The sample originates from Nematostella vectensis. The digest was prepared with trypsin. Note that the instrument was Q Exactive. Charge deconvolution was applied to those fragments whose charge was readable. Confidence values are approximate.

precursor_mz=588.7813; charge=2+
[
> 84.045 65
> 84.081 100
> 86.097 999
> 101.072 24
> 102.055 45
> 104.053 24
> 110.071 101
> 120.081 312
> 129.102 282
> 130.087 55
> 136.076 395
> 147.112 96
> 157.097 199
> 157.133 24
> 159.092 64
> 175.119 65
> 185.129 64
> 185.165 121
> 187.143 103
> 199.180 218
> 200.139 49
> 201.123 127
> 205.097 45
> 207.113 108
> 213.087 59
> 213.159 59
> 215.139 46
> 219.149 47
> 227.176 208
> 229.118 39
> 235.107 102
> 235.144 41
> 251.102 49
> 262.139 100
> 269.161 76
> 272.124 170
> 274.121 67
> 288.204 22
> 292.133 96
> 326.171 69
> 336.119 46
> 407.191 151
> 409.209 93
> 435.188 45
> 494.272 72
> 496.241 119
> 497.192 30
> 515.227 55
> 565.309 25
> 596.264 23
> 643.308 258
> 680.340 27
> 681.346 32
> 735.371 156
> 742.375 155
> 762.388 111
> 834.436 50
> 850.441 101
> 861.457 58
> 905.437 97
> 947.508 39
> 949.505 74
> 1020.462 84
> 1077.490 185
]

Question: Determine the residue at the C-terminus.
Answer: Residue: lysine (K).

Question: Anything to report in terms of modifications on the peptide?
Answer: No, nothing to report.

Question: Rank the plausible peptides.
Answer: VGDYVFSFDK [0.99]

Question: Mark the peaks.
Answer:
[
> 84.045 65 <none>
> 84.081 100 <Imm-K-NH3>
> 86.097 999 <none>
> 101.072 24 <none>
> 102.055 45 <none>
> 104.053 24 <none>
> 110.071 101 <none>
> 120.081 312 <Imm-F>
> 129.102 282 <a2>
> 130.087 55 <y1-NH3>
> 136.076 395 <Imm-Y>
> 147.112 96 <y1>
> 157.097 199 <b2>
> 157.133 24 <none>
> 159.092 64 <none>
> 175.119 65 <none>
> 185.129 64 <none>
> 185.165 121 <none>
> 187.143 103 <none>
> 199.180 218 <none>
> 200.139 49 <none>
> 201.123 127 <none>
> 205.097 45 <none>
> 207.113 108 <none>
> 213.087 59 <none>
> 213.159 59 <none>
> 215.139 46 <none>
> 219.149 47 <none>
> 227.176 208 <none>
> 229.118 39 <none>
> 235.107 102 <none>
> 235.144 41 <none>
> 251.102 49 <none>
> 262.139 100 <y2>
> 269.161 76 <none>
> 272.124 170 <b3>
> 274.121 67 <none>
> 288.204 22 <none>
> 292.133 96 <none>
> 326.171 69 <none>
> 336.119 46 <int(GDY)>
> 407.191 151 <a4>
> 409.209 93 <y3>
> 435.188 45 <b4>
> 494.272 72 <none>
> 496.241 119 <y4>
> 497.192 30 <none>
> 515.227 55 <none>
> 565.309 25 <none>
> 596.264 23 <none>
> 643.308 258 <y5>
> 680.340 27 <none>
> 681.346 32 <none>
> 735.371 156 <none>
> 742.375 155 <y6>
> 762.388 111 <none>
> 834.436 50 <none>
> 850.441 101 <none>
> 861.457 58 <none>
> 905.437 97 <y7>
> 947.508 39 <none>
> 949.505 74 <none>
> 1020.462 84 <y8>
> 1077.490 185 <y9>
]

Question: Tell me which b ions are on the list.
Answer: b2, b3 and b4.

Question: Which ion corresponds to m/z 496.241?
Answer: Peak m/z 496.241 -> y4: the last 4 residues (SFDK), charge 1+.

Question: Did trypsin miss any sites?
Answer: No site was missed.

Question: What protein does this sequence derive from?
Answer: Arginine--tRNA ligase, cytoplasmic (NEMVEDRAFT_v1g229489, A7S644), residues 441 to 450.